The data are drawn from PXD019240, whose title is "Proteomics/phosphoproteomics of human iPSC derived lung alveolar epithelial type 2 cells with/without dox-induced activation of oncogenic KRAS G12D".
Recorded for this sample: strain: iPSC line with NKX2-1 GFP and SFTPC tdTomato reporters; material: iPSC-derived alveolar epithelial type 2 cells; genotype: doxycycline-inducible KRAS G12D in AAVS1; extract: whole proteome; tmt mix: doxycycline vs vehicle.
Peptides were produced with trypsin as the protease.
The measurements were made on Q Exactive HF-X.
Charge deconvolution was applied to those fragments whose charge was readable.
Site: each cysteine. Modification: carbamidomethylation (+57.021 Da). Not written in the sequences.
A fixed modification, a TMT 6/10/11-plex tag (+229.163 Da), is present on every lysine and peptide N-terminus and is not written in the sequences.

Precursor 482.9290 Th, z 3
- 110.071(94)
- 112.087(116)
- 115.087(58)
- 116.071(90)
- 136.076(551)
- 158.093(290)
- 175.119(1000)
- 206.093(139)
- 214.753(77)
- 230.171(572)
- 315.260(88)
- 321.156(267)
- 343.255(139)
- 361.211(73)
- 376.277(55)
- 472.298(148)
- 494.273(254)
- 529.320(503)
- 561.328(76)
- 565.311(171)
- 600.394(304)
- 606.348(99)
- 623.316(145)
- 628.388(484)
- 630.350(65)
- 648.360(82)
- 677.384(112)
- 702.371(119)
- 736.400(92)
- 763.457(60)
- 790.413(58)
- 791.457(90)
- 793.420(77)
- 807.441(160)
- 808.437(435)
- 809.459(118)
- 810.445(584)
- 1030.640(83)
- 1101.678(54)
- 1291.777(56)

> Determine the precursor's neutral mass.
Evaluating 3 × (m/z − 1.00728) gives 1445.765 Da.

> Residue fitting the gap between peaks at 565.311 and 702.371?
The observed gap, 137.060, agrees with the residue mass of histidine (H), 137.059.

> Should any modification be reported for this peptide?
None.

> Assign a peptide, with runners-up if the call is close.
MISSPHGYGIR
Confidence: confident

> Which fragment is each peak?
mz,ion
175.12,y1
565.31,y5
702.37,y6
361.21,b1
561.33,b3
648.36,b4
158.09,y1-NH3
630.35,b4-H2O
110.07,imm. H
112.09,imm. R-NH3
136.08,imm. Y
230.17,whole tag

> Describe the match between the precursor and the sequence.
From the calculated m/z, 482.9290, an error of 0.0 ppm follows.